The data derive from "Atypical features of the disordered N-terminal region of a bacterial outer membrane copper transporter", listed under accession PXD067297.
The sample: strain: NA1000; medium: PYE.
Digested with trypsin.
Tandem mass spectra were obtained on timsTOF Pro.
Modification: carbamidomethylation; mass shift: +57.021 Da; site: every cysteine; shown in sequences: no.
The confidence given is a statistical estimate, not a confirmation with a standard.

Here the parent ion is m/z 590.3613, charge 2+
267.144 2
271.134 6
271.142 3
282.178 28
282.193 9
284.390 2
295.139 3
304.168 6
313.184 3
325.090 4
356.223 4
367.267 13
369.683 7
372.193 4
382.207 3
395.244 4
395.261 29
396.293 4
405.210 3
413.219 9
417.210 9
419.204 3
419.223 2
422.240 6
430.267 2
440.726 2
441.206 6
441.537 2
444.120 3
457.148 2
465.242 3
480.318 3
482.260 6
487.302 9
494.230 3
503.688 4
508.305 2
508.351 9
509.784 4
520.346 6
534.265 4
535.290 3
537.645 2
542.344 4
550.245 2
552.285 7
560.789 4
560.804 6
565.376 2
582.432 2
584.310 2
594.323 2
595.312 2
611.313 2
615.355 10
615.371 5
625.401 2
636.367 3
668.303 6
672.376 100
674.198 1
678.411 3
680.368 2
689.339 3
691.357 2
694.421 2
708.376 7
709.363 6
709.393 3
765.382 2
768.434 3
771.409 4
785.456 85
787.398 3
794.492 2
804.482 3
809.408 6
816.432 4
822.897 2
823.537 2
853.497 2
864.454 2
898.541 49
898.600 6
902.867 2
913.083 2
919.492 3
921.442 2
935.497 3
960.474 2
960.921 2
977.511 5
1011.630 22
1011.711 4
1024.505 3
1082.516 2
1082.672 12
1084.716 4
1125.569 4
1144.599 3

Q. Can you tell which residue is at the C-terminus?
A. Arginine (R).

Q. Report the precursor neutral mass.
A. From (m/z − 1.00728) × 2 we get 1178.708 Da.

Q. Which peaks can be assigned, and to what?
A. 487.302 is y5+, 615.355 is y6+ +Q, 672.376 is y7+ +G, 785.456 is y8+ +I, 898.541 is y9+ +I, 1011.630 is y10+ +I, 1082.672 is y11+ +A, 282.178 is b3+ +PAI, 395.261 is b4+ +I, 508.351 is b5+ +I, 565.376 is b6+ +G, 768.434 is y8-NH3+, 367.267 is a4+, 313.184 is int GALA

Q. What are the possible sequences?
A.
* PAIIIGQGALAR (0.99)

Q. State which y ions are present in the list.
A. y5, y6, y7, y8, y9, y10 and y11.

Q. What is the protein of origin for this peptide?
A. NADH-quinone oxidoreductase (nuoG, A0A0H3C8S6), residues 440 to 451.